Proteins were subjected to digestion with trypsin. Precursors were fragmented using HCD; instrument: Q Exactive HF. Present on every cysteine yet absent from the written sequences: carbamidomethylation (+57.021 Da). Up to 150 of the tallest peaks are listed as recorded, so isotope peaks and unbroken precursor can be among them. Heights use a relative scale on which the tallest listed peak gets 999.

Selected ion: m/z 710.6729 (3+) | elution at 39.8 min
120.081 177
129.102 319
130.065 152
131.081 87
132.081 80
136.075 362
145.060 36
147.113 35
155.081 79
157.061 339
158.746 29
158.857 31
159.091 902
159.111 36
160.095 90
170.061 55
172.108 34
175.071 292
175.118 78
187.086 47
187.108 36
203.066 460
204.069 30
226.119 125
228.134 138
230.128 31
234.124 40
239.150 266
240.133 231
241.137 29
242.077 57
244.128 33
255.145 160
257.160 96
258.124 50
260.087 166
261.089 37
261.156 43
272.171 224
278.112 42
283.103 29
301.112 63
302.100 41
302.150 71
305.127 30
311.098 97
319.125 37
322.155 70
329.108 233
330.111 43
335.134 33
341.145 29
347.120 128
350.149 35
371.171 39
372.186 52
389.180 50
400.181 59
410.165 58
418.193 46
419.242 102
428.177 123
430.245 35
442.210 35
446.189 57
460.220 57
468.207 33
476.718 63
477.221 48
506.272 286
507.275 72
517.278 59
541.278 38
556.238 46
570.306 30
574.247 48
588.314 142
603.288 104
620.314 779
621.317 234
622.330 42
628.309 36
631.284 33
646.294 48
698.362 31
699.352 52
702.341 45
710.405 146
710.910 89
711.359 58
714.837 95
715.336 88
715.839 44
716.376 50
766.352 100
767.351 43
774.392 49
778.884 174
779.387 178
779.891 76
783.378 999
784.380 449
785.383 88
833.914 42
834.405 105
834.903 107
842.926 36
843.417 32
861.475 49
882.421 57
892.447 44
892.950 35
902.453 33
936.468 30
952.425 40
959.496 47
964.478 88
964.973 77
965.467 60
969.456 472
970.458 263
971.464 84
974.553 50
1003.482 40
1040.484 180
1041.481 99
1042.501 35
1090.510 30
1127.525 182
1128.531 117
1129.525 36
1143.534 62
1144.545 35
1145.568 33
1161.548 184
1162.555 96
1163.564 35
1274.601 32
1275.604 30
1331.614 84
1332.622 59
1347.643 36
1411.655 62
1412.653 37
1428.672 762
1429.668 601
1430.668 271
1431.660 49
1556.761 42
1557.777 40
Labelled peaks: y1 = 175.118 | y2 = 272.171 | y3 = 419.242 | y4 = 506.272 | y5 = 620.314 | y6 = 783.378 | y7 = 969.456 | y8 = 1040.484 | y9 = 1127.525 | y10 = 1274.601 | y11 = 1331.614 | y12 = 1428.672 | y12^2 = 714.837 | y13 = 1556.761 | y13^2 = 778.884 | y15^2 = 892.447 | y17^2 = 964.478 | b2 = 203.066 | b3 = 260.087 | b4 = 347.120 | b5 = 446.189 | b6 = 574.247 | b7 = 702.341 | b10 = 1003.482 | b11 = 1090.510 | b12 = 1161.548 | y2-NH3 = 255.145 | y5-NH3 = 603.288 | y5-NH3^2 = 302.150 | y6-NH3 = 766.352 | y7-NH3 = 952.425 | y7-NH3^2 = 476.718 | y14-H2O^2 = 833.914 | y14-NH3^2 = 834.405 | b3-H2O = 242.077 | b4-H2O = 329.108 | b5-H2O = 428.177 | b6-H2O = 556.238 | b12-H2O = 1143.534 | a2 = 175.071 | a4 = 319.125 | a5 = 418.193 | int GS = 145.060 | int PG = 155.081 | int SV-CO = 159.111 | int SV = 187.108 | int GSV-H2O = 226.119 | int VQ = 228.134 | int AW-CO = 230.128 | int GSV = 244.128 | int QK = 257.160 | int AW = 258.124 | int YN = 278.112 | int WY-CO = 322.155 | int WY = 350.149 | int GSVQ = 372.186 | int PGFS = 389.180 | int KPGF = 430.245 | int PGFSA = 460.220 | int PGFSAW = 646.294 | imm. F = 120.081 | imm. Y = 136.075 | imm. W = 159.091 | imm. W+i = 160.095 | b2+i = 204.069 | b3+i = 261.089 | b4-H2O+i = 330.111 | y7-NH3^2+i = 477.221 | y4+i = 507.275 | y5+i = 621.317 | y12^2+i = 715.336 | y12^2+2i = 715.839 | y6-NH3+i = 767.351 | y13^2+i = 779.387 | y13^2+2i = 779.891 | y6+i = 784.380 | y6+2i = 785.383 | y14-NH3^2+i = 834.903 | y15^2+i = 892.950 | y17^2+i = 964.973 | y17^2+2i = 965.467 | y7+i = 970.458 | y7+2i = 971.464 | y8+i = 1041.481 | y9+i = 1128.531 | y9+2i = 1129.525 | b12-H2O+i = 1144.545 | b12+i = 1162.555 | b12+2i = 1163.564 | y10+i = 1275.604 | y11+i = 1332.622 | y12+i = 1429.668 | y12+2i = 1430.668 | y12+3i = 1431.660 | y13+i = 1557.777
Peptide call: SDGSVQKPGFSAWYNSFPR (99%)
Mods: none
Chemical formula: C97H136N26O29
Calculated monoisotopic mass: 2128.9967 Da
Share of listed intensity explained: 78%
Backbone bonds with an ion: 17 of 18
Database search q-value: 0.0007
Order taken from the database: S1-D2